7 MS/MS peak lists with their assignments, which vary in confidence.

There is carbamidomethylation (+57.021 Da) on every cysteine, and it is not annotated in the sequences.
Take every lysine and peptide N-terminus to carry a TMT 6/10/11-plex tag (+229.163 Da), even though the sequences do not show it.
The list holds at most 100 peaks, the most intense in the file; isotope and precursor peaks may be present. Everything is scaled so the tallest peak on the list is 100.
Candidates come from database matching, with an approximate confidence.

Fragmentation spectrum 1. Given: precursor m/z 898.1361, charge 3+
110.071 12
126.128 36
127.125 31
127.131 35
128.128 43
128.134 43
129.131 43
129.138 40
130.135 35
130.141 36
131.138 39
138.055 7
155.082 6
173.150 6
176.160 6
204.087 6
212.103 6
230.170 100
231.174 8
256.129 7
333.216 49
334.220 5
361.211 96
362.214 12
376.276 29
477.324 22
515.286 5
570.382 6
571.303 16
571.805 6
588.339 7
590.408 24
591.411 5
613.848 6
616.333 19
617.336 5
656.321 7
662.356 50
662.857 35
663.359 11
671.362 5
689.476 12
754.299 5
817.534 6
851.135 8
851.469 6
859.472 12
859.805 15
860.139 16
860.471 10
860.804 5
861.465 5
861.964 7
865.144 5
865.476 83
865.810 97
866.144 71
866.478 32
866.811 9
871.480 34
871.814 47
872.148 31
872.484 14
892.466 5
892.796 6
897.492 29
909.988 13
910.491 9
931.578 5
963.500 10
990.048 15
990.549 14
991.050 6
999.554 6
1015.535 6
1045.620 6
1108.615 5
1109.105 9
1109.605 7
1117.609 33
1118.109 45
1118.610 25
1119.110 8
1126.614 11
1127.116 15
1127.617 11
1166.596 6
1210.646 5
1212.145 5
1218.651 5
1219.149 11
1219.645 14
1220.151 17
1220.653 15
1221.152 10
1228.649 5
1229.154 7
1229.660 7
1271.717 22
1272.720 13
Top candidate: MPGTPGTGGRLS[+79.9663]PENNQVLTK
Conf.: firm
Also possible: none in contention
Modifications: phosphorylation on S12 | Molecular formula: C106[13C]8H193N30[15N]2O38PS | Intensity explained: 72%
Fragment ions: 126.13 (reporter), 127.13 (reporter), 127.13 (reporter), 128.13 (reporter), 128.13 (reporter), 129.13 (reporter), 129.14 (reporter), 130.14 (reporter), 130.14 (reporter), 131.14 (reporter), 155.08 (PG internal), 230.17 (tag ion), 231.17 (tag ion 13C), 256.13 (PGT internal), 333.22 (a1), 334.22 (a1 13C), 361.21 (b1), 362.21 (b1 13C), 376.28 (y1), 477.32 (y2), 515.29 (b3), 571.30 (b10^2), 571.81 (b10^2 13C), 588.34 (a4), 590.41 (y3), 591.41 (y3 13C), 616.33 (b4), 617.34 (b4 13C), 662.36 (b12-H3PO4^2), 662.86 (b12-H3PO4^2 13C), 663.36 (b12-H3PO4^2 13C2), 689.48 (y4), 817.53 (y5), 865.48 (parent-H3PO4^3), 865.81 (parent-H3PO4^3 13C), 866.14 (parent-H3PO4^3 13C2), 866.48 (parent-H3PO4^3 13C3), 931.58 (y6), 990.05 (y17-H3PO4^2), 990.55 (y17-H3PO4^2 13C), 991.05 (y17-H3PO4^2 13C2), 1045.62 (y7), 1117.61 (y20-H3PO4^2), 1118.11 (y20-H3PO4^2 13C), 1118.61 (y20-H3PO4^2 13C2), 1119.11 (y20-H3PO4^2 13C3), 1166.60 (y20^2), 1271.72 (y9), 1272.72 (y9 13C)

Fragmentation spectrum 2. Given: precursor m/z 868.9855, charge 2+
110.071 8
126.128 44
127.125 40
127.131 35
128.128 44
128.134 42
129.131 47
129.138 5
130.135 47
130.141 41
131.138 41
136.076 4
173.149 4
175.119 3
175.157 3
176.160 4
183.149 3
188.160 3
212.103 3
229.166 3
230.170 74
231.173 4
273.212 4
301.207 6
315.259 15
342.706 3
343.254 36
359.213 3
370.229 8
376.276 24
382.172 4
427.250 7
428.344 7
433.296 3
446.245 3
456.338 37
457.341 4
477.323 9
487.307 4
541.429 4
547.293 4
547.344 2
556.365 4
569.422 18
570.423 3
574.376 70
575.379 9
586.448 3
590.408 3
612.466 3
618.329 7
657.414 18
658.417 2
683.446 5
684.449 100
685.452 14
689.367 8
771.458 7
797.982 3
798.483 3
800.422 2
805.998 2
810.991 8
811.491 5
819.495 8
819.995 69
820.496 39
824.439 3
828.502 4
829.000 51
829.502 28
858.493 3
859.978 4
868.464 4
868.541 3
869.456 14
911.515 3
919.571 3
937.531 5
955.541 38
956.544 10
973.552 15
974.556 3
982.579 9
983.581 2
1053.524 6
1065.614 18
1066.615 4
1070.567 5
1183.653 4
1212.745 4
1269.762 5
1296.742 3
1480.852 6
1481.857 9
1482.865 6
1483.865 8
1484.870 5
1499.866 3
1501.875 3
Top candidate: LLLDPSNT[+79.9663]PTK
Conf.: firm
Also possible: none in contention
Modifications: phosphorylation on T8 | Molecular formula: C69[13C]8H132N15[15N]2O25P | Intensity explained: 76%
Fragment ions: 126.13 (reporter), 127.13 (reporter), 127.13 (reporter), 128.13 (reporter), 128.13 (reporter), 129.13 (reporter), 129.14 (reporter), 130.14 (reporter), 130.14 (reporter), 131.14 (reporter), 230.17 (tag ion), 231.17 (tag ion 13C), 315.26 (a1), 343.25 (b1), 376.28 (y1), 428.34 (a2), 456.34 (b2), 457.34 (b2 13C), 477.32 (y2), 541.43 (a3), 556.37 (y3-H2O), 569.42 (b3), 570.42 (b3 13C), 574.38 (y3), 575.38 (y3 13C), 657.41 (y4-H3PO4), 658.42 (y4-H3PO4 13C), 684.45 (b4), 685.45 (b4 13C), 771.46 (y5-H3PO4), 820.00 (parent-H3PO4^2), 820.50 (parent-H3PO4^2 13C), 858.49 (y6-H3PO4), 859.98 (parent-H2O^2), 955.54 (y7-H3PO4), 956.54 (y7-H3PO4 13C), 982.58 (b7), 983.58 (b7 13C), 1053.52 (y7), 1065.61 (b8-H3PO4), 1066.62 (b8-H3PO4 13C), 1070.57 (y8-H3PO4), 1183.65 (y9-H3PO4), 1296.74 (y10-H3PO4)

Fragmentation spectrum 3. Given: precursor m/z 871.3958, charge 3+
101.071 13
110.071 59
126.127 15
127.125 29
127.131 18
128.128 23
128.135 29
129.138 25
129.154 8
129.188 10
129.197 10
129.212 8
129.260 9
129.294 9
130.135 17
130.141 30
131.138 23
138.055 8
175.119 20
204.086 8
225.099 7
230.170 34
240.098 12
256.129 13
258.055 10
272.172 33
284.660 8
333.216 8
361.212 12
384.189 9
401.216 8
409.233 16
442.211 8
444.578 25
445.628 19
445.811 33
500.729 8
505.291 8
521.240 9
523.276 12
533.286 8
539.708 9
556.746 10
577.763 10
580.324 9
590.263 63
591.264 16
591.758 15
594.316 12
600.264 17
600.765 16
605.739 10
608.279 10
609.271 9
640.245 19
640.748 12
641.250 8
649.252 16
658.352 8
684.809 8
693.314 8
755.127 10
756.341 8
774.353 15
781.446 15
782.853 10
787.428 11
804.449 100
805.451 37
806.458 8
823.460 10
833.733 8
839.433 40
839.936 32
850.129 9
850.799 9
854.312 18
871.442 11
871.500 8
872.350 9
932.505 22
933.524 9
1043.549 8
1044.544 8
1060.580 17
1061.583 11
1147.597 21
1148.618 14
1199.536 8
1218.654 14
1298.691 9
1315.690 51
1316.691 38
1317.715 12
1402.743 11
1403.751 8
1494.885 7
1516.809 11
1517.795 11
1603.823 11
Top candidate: MCS[+79.9663]PSHSNSPASQQPLANHPR
Conf.: fair
Also possible: MCSPS[+79.9663]HSNSPASQQPLANHPR [speculative]
Fragment ions under the best match: 101.07 (imm Q), 110.07 (imm H), 126.13 (reporter), 127.13 (reporter), 127.13 (reporter), 128.13 (reporter), 128.14 (reporter), 129.14 (reporter), 130.14 (reporter), 130.14 (reporter), 131.14 (reporter), 175.12 (y1), 225.10 (SH internal), 230.17 (tag ion), 256.13 (SPA internal), 272.17 (y2), 333.22 (a1), 361.21 (b1), 384.19 (PASQ internal), 409.23 (y3), 521.24 (b2), 523.28 (y4), 533.29 (PLANH internal), 539.71 (b7-H2O^2), 556.75 (b8-H3PO4^2), 590.26 (b3-H3PO4), 591.26 (b3-H3PO4 13C), 594.32 (y5), 600.26 (b9-H3PO4^2), 600.77 (b9-H3PO4^2 13C), 605.74 (b8^2), 640.25 (b9-H2O^2), 640.75 (b9-H2O^2 13C), 641.25 (b9-H2O^2 13C2), 649.25 (b9^2), 658.35 (y12^2), 774.35 (b5-H3PO4), 787.43 (y7-NH3), 804.45 (y7), 805.45 (y7 13C), 806.46 (y7 13C2), 854.31 (b5-H2O), 932.51 (y8), 1043.55 (y9-NH3), 1044.54 (y9-NH3 13C), 1060.58 (y9), 1061.58 (y9 13C), 1147.60 (y10), 1199.54 (b9-H3PO4), 1218.65 (y11), 1298.69 (y12-NH3), 1315.69 (y12), 1316.69 (y12 13C), 1402.74 (y13), 1403.75 (y13 13C), 1603.82 (y15)

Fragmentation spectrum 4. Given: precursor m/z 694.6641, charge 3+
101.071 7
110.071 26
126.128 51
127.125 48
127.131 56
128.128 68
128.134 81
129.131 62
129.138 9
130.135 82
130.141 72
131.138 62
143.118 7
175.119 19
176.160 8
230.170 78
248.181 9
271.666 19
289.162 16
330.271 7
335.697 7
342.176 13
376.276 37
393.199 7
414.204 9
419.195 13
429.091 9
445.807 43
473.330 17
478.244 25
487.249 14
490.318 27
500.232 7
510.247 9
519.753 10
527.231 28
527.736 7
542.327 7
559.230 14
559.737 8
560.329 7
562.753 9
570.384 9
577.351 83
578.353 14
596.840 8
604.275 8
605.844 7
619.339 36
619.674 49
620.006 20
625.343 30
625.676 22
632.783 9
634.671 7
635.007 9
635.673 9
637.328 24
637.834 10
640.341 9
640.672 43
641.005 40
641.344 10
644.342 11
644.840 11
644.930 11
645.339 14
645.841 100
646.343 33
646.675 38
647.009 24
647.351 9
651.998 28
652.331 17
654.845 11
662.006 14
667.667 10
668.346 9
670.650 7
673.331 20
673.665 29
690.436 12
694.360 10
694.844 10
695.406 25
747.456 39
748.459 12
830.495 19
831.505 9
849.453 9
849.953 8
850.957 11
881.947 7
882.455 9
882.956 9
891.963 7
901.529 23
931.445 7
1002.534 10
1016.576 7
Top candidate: SRS[+79.9663]QSM[+15.9949]DAM[+15.9949]GLSNK
Conf.: good
Also possible: S[+79.9663]RSQSM[+15.9949]DAM[+15.9949]GLSNK [speculative]
Modifications: phosphorylation on S3, oxidation on M6 and oxidation on M9 | Molecular formula: C74[13C]8H143N22[15N]2O32PS2 | Intensity explained: 50%
Fragment ions under the best match: 101.07 (imm Q), 126.13 (reporter), 127.13 (reporter), 127.13 (reporter), 128.13 (reporter), 128.13 (reporter), 129.13 (reporter), 129.14 (reporter), 130.14 (reporter), 130.14 (reporter), 131.14 (reporter), 230.17 (tag ion), 271.67 (b3-H3PO4^2), 335.70 (b4-H3PO4^2), 376.28 (y1), 419.20 (b5-H2O^2), 490.32 (y2), 510.25 (b7-H3PO4^2), 542.33 (b3-H3PO4), 559.23 (b7^2), 559.74 (b7^2 13C), 560.33 (y3-NH3), 577.35 (y3), 578.35 (y3 13C), 662.01 (parent-H3PO4^3), 673.33 (parent-CH4SO^3), 673.67 (parent-CH4SO^3 13C), 690.44 (y4), 747.46 (y5), 748.46 (y5 13C), 830.50 (y6-CH4SO), 831.51 (y6-CH4SO 13C), 901.53 (y7-CH4SO)

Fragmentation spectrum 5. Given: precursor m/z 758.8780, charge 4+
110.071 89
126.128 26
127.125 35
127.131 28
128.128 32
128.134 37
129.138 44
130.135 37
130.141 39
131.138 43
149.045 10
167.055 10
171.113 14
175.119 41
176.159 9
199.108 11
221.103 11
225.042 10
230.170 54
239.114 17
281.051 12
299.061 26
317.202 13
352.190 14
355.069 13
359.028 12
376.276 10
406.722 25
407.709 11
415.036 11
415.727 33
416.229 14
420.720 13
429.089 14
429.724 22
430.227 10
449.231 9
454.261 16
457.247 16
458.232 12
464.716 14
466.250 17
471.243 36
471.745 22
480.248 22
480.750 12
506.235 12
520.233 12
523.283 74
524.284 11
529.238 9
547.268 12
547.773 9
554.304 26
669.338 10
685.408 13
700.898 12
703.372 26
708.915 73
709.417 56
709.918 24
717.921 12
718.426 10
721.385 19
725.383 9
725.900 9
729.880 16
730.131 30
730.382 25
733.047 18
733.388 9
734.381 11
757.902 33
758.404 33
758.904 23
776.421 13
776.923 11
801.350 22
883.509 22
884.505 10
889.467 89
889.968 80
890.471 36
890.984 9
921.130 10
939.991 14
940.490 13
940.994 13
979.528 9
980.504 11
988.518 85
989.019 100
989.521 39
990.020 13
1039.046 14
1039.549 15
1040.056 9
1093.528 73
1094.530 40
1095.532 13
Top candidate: SHS[+79.9663]PTHTPTPETKPPTEDELHR
Conf.: good
Also possible: SHSPT[+79.9663]HTPTPETKPPTEDELHR [speculative]
Modifications: phosphorylation on S3 | Molecular formula: C122[13C]8H205N34[15N]2O45P | Intensity explained: 66%
Fragment ions under the best match: 110.07 (imm H), 126.13 (reporter), 127.13 (reporter), 127.13 (reporter), 128.13 (reporter), 128.13 (reporter), 129.14 (reporter), 130.14 (reporter), 130.14 (reporter), 131.14 (reporter), 171.11 (PT-CO internal), 175.12 (y1), 199.11 (PT internal), 221.10 (TH-H2O internal), 230.17 (tag ion), 239.11 (TH internal), 317.20 (b1), 429.72 (b6-H3PO4^2), 430.23 (b6-H3PO4^2 13C), 454.26 (b2), 480.25 (b7-H3PO4^2), 480.75 (b7-H3PO4^2 13C), 520.23 (b7-H2O^2), 523.28 (b3-H3PO4), 524.28 (b3-H3PO4 13C), 529.24 (b7^2), 547.27 (y9^2), 547.77 (y9^2 13C), 554.30 (y4), 669.34 (y5), 685.41 (PETK internal), 721.39 (b5-H3PO4), 725.90 (y10^2), 734.38 (parent-H3PO4^4), 776.42 (y11^2), 776.92 (y11^2 13C), 801.35 (b5-H2O), 883.51 (PTPETK internal), 884.51 (PTPETK internal 13C), 889.47 (y13^2), 889.97 (y13^2 13C), 890.47 (y13^2 13C2), 939.99 (y14^2), 940.49 (y14^2 13C), 940.99 (y14^2 13C2), 988.52 (y15^2), 989.02 (y15^2 13C), 989.52 (y15^2 13C2), 990.02 (y15^2 13C3), 1039.05 (y16^2), 1039.55 (y16^2 13C), 1040.06 (y16^2 13C2), 1093.53 (y9), 1094.53 (y9 13C), 1095.53 (y9 13C2)

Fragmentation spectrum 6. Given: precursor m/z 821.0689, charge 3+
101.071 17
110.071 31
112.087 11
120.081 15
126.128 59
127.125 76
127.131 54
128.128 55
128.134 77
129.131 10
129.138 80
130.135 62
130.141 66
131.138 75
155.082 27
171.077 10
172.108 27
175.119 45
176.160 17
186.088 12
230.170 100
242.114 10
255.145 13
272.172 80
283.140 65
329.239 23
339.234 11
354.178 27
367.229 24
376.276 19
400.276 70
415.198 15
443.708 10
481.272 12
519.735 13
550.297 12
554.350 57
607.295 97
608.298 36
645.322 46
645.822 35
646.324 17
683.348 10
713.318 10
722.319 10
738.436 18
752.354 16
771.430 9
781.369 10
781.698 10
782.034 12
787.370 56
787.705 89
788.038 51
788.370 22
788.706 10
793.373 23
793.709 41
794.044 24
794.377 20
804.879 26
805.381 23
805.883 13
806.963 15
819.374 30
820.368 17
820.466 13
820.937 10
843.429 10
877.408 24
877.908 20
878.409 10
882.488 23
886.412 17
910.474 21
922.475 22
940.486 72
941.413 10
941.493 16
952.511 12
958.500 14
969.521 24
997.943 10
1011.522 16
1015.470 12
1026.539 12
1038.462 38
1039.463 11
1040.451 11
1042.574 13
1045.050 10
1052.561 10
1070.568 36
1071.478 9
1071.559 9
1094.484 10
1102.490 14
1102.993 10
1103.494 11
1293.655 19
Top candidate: VAPGPSSGSTPGQAPGSSALSS[+79.9663]PR
Conf.: fair
Also possible: VAPGPSSGSTPGQAPGSSALS[+79.9663]SPR [speculative]
Fragment ions under the best match: 101.07 (imm Q), 112.09 (imm R-NH3), 126.13 (reporter), 127.13 (reporter), 127.13 (reporter), 128.13 (reporter), 128.13 (reporter), 129.13 (reporter), 129.14 (reporter), 130.14 (reporter), 130.14 (reporter), 131.14 (reporter), 175.12 (y1), 230.17 (tag ion), 242.11 (GPS internal), 255.15 (y2-NH3), 272.17 (y2), 283.14 (PGQ internal), 329.24 (b1), 354.18 (PGQA internal), 400.28 (b2), 519.74 (y10^2), 554.35 (b4), 738.44 (b6), 843.43 (y9-H3PO4), 882.49 (b8), 940.49 (y10-H3PO4), 941.41 (y9), 941.49 (y10-H3PO4 13C), 969.52 (b9), 1011.52 (y11-H3PO4), 1038.46 (y10), 1039.46 (y10 13C), 1042.57 (a10), 1052.56 (b10-H2O), 1070.57 (b10), 1293.66 (y14-H3PO4)

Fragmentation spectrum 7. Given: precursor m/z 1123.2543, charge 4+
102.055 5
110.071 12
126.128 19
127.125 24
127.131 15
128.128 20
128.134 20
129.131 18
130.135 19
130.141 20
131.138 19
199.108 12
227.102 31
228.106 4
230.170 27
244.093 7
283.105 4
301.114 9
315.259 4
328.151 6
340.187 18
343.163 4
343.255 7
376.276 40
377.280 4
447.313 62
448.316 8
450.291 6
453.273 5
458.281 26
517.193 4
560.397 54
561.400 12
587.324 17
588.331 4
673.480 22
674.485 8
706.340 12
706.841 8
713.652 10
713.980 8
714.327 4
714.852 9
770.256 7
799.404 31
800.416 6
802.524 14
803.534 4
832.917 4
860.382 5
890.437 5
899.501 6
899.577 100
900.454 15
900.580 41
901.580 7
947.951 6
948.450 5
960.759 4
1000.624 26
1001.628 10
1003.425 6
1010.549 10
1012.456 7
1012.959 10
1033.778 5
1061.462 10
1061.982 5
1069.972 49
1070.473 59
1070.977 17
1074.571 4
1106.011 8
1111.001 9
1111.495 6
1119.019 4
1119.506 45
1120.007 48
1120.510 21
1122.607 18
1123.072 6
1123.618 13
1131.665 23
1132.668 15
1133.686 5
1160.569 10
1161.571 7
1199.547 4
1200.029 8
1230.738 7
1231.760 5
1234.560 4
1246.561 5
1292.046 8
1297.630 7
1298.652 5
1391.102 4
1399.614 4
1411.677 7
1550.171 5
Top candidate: IDEPDTPYHNM[+15.9949]IGDDEDVCSDS[+79.9663]EGNEVMTPEILAK
Conf.: tentative
Also possible: IDEPDTPYHNM[+15.9949]IGDDEDVCS[+79.9663]DSEGNEVMTPEILAK [tentative]
Fragment ions under the best match: 102.06 (imm E), 110.07 (imm H), 126.13 (reporter), 127.13 (reporter), 127.13 (reporter), 128.13 (reporter), 128.13 (reporter), 129.13 (reporter), 130.14 (reporter), 130.14 (reporter), 131.14 (reporter), 199.11 (TP internal), 227.10 (EP internal), 228.11 (EP internal 13C), 230.17 (tag ion), 244.09 (NE internal), 283.11 (EGN-H2O internal), 301.11 (EGN internal), 315.26 (a1), 328.15 (TPE internal), 340.19 (PEI internal), 343.16 (NEV internal), 343.26 (b1), 376.28 (y1), 377.28 (y1 13C), 447.31 (y2), 448.32 (y2 13C), 450.29 (y6^2), 453.27 (PEIL internal), 458.28 (b2), 560.40 (y3), 561.40 (y3 13C), 587.32 (b3), 588.33 (b3 13C), 673.48 (y4), 674.49 (y4 13C), 706.34 (b10^2), 706.84 (b10^2 13C), 799.40 (b5), 802.52 (y5), 803.53 (y5 13C), 899.58 (y6), 900.45 (b6), 900.58 (y6 13C), 901.58 (y6 13C2), 1000.62 (y7), 1001.63 (y7 13C), 1131.67 (y8), 1132.67 (y8 13C), 1160.57 (b8), 1161.57 (b8 13C), 1230.74 (y9), 1297.63 (b9), 1411.68 (b10)

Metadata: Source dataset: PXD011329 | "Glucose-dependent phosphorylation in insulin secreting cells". The sample was obtained from Rattus norvegicus. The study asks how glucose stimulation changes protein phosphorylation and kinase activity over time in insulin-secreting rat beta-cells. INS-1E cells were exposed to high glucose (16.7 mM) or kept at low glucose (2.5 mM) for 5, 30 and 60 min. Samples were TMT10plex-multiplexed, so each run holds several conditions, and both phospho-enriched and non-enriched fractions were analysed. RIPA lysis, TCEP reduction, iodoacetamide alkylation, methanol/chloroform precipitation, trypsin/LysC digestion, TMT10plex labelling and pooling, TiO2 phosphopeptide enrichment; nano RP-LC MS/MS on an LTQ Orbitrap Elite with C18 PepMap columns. Protein cleavage by trypsin. MS used: LTQ Orbitrap Elite.